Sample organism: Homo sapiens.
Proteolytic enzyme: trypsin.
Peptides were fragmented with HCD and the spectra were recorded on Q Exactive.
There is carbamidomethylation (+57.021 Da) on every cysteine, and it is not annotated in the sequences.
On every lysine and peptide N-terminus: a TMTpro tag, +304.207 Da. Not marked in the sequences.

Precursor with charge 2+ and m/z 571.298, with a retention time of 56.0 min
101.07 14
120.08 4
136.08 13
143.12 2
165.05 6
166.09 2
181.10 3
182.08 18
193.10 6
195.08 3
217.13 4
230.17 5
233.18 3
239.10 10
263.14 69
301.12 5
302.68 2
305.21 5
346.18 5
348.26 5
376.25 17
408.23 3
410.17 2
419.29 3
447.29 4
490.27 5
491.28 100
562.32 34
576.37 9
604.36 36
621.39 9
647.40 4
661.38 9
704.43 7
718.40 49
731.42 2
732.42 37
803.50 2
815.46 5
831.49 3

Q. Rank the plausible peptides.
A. ADIQM[Oxidation]PF (confidence 99%)

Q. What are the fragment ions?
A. 166.09: y1, 263.14: y2, 410.17: y3, 376.25: b1, 491.28: b2, 604.36: b3, 732.42: b4, 346.18: y3-CH4SO, 815.46: b5-CH4SO, 348.26: a1, 576.37: a3, 704.43: a4, 101.07: imm. Q, 120.08: imm. F, 305.21: cleaved tag

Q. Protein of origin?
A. CD166 antigen (ALCAM, Q13740), residues 212 to 218.